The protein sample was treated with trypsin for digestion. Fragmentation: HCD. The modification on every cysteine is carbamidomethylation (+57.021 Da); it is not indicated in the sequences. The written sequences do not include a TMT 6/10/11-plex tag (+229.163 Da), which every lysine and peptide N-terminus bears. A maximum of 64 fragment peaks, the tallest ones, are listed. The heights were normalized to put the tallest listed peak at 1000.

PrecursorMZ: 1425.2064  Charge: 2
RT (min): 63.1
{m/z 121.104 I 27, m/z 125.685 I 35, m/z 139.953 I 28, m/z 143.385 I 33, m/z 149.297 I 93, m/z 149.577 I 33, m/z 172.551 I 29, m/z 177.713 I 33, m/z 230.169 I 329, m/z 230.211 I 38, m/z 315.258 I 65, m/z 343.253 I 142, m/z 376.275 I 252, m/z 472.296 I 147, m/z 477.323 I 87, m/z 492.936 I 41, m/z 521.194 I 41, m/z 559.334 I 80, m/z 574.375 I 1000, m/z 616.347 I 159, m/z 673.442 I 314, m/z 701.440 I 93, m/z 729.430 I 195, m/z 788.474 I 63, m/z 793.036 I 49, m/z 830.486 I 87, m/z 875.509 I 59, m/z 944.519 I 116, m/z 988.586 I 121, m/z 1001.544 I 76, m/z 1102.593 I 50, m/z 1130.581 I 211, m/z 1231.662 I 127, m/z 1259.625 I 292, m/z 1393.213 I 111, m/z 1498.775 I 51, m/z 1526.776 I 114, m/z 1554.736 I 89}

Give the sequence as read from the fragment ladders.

For precursor m/z 1425.2064 and charge 2+: neutral mass 2848.398 Da.

For the y series, read from the C-terminus and start from water plus a proton (19.018):
y1 376.275: +357.257 = K(+229.16)
y2 477.323: +101.048 = T
y3 574.375: +97.052 = P
y4 673.442: +99.067 = V
y5 788.474: +115.032 = D
y6 875.509: +87.035 = S
y7 988.586: +113.077 = L/I
y9 1231.662: +243.076 = tentatively D + Q, or E + N, order unknown
Remainder from the last y ion to MH+: 1617.74 = a gap, not read here

b ions read from the N-terminal end; the starting point is a proton (1.007):
b1 343.253: +342.246 = L/I with the terminal +229.16
b2 472.296: +129.043 = E
b3 559.334: +87.038 = S
b4 616.347: +57.013 = G
b5 729.430: +113.083 = L/I
b6 830.486: +101.056 = T
b7 944.519: +114.033 = N
b8 1001.544: +57.025 = G
b9 1130.581: +129.037 = E
b10 1259.625: +129.044 = E

Between the cleavages of b 1259.625 and y 1231.662, by the precursor mass: 359.13 = a gap, not read here

These steps get as far as LESGLTNGEE<359.13><243.076>LSDVPTK, leaving the gaps open. Leu and Ile weigh the same, so both are written L.

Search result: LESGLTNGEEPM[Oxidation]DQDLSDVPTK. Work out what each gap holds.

359.13 = PM[Oxidation]D (calculated 359.115)
243.076 = QD (calculated 243.086)
Peptide mass: 2848.405 Da (calculated).

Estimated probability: 99%
Annotated peaks: 376.275 (y1), 477.323 (y2), 574.375 (y3), 673.442 (y4), 788.474 (y5), 875.509 (y6), 988.586 (y7), 1231.662 (y9), 343.253 (b1), 472.296 (b2), 559.334 (b3), 616.347 (b4), 729.430 (b5), 830.486 (b6), 944.519 (b7), 1001.544 (b8), 1130.581 (b9), 1259.625 (b10), 1526.776 (y12-CH4SO), 1554.736 (b13-CH4SO), 315.258 (a1), 701.440 (a5), 1102.593 (a9), 1393.213 (parent-CH4SO++), 230.169 (cleaved tag)